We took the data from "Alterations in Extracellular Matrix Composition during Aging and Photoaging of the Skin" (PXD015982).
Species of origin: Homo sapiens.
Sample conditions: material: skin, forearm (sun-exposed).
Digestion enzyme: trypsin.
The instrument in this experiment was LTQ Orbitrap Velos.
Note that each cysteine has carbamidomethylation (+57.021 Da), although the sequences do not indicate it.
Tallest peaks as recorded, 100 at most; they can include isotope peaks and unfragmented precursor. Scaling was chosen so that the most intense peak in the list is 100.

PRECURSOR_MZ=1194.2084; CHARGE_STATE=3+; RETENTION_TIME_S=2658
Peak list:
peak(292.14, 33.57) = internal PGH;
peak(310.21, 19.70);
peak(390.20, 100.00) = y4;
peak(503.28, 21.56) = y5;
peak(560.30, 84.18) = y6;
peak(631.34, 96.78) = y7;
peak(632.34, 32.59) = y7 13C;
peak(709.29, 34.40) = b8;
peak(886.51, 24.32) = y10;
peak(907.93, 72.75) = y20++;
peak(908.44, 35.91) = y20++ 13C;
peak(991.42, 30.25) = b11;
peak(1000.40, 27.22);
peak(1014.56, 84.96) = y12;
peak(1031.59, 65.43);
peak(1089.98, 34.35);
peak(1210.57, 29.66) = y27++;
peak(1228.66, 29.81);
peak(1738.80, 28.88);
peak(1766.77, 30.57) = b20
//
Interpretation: GSEGSPGHPGQP(+15.99)GPP(+15.99)GPP(+15.99)GAP(+15.99)GPCCGGVGAAAIAGIGGEK
Confidence in the match: 0.30
Next best: -